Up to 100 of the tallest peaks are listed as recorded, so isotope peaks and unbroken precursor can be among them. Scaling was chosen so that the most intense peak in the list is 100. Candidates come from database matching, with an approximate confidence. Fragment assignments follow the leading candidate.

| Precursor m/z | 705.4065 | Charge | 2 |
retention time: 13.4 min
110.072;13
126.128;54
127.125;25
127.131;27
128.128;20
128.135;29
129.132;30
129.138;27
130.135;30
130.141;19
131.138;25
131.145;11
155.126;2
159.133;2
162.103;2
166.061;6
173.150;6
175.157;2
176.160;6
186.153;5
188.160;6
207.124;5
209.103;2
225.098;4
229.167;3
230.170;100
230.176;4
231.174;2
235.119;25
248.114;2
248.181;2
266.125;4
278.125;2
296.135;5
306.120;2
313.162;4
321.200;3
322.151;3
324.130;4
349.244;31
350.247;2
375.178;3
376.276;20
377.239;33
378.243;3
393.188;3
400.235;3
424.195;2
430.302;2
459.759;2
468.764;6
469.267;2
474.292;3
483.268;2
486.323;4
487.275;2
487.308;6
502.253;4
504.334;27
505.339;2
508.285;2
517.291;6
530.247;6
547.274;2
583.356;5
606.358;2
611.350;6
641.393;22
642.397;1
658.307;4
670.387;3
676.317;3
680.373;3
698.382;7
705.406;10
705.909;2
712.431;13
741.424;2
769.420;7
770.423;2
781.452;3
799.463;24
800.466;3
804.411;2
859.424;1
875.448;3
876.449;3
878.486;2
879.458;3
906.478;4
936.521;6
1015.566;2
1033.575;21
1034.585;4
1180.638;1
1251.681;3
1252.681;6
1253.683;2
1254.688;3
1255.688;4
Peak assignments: {"230.170": "whole tag", "126.128": "reporter", "377.239": "b1", "349.244": "a1", "130.135": "reporter", "129.132": "reporter", "128.135": "reporter", "129.138": "reporter", "504.334": "y2", "127.131": "reporter", "235.119": "internal-PH", "127.125": "reporter", "131.138": "reporter", "799.463": "y5", "641.393": "y3", "1033.575": "y7", "128.128": "reporter", "376.276": "y1", "130.141": "reporter", "712.431": "y4", "110.072": "Imm-H", "131.145": "reporter", "705.406": "parent++", "769.420": "b5", "698.382": "b4", "517.291": "y7++", "468.764": "y6++", "936.521": "y6", "530.247": "internal-PHSAH", "487.308": "y2-NH3", "611.350": "b3", "296.135": "internal-HSA", "207.124": "internal-PH-CO", "583.356": "a3", "658.307": "internal-PHSAHQ", "266.125": "internal-HQ", "906.478": "b6", "1034.585": "y7 M+1", "225.098": "internal-HS", "486.323": "y2-H2O", "781.452": "y5-H2O", "670.387": "a4", "378.243": "b1 M+1", "800.466": "y5 M+1", "400.235": "y5++", "680.373": "b4-H2O", "393.188": "internal-PHSA", "474.292": "b2", "322.151": "internal-PHS", "878.486": "a6", "505.339": "y2 M+1", "705.909": "parent++ M+1", "770.423": "b5 M+1", "278.125": "internal-HSA-H2O", "741.424": "a5", "231.174": "whole tag M+1", "1015.566": "y7-H2O", "459.759": "y6-H2O++", "508.285": "y7-H2O++", "424.195": "internal-SAHQ", "209.103": "internal-AH", "350.247": "a1 M+1", "469.267": "y6++ M+1", "642.397": "y3 M+1"}
Possible peptides:
  [TMT6plex]-FPHSAHQK[TMT6plex] 99%
Modifications: a TMT 6/10/11-plex tag on the N-terminus and a TMT 6/10/11-plex tag on K8 | Molecular formula: C59[13C]8H102N16[15N]2O15 | Calculated monoisotopic mass: 1408.7981 Da | Intensity explained: 88% | Backbone bonds with an ion: 7 of 7 | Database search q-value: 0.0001 | Source protein: Large ribosomal subunit protein eL14 (RPL14, P50914) | Observed mass: 1408.798 Da

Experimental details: The sample comes from Homo sapiens. Conditions of this sample: run type: fraction series; material: cells; fraction: 8. Digestion enzyme: trypsin. Spectra from Q Exactive HF, fragmentation method HCD.